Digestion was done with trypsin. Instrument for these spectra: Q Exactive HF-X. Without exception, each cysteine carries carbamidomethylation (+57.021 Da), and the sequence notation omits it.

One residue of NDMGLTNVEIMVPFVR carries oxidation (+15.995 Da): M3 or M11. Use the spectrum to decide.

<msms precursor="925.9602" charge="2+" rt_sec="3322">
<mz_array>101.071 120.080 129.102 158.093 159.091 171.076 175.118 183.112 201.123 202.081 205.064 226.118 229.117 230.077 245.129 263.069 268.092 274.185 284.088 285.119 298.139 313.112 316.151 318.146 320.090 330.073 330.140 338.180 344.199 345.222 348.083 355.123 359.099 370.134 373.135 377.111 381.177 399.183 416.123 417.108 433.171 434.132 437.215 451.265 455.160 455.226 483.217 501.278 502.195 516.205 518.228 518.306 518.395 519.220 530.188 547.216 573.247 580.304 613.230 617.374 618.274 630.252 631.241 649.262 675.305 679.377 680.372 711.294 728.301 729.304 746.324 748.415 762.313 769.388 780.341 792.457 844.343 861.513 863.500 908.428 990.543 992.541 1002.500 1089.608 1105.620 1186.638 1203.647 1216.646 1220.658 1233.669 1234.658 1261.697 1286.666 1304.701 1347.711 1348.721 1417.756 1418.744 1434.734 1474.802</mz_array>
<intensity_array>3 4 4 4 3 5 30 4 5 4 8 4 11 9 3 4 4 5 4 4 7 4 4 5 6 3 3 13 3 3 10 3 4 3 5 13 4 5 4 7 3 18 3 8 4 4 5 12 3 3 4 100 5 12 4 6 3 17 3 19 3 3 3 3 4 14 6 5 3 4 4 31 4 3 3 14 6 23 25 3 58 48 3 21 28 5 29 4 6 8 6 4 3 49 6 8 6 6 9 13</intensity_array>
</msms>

Modification site M3, peptide NDM(ox)GLTNVEIMVPFVR. A fit to y6 at 748.415, y8 at 990.543 and y11 at 1304.701 is obtained with M3 and not with M11.

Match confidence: firm
Identified fragments:
immonium F	120.080
y1-NH3	158.093
y1	175.118
internal VE-CO	201.123
a2	202.081
internal M(ox)G	205.064
internal VE	229.117
b2	230.077
internal IM	245.129
internal DM(ox)	263.069
y2	274.185
b3-CH4SO	313.112
internal M(ox)GL	318.146
internal DM(ox)G	320.090
internal IMV	344.199
b3-H2O	359.099
b4-CH4SO	370.134
b3	377.111
b4-H2O	416.123
b4-NH3	417.108
internal DM(ox)GL	433.171
b4	434.132
b5-CH4SO	483.217
y4-NH3	501.278
y4	518.306
a5	519.220
b5-NH3	530.188
b5	547.216
y5	617.374
b6-H2O	630.252
b6-NH3	631.241
y6	748.415
b7	762.313
b8-NH3	844.343
y8	990.543
y9	1089.608
y10	1203.647
y11	1304.701
y13	1474.802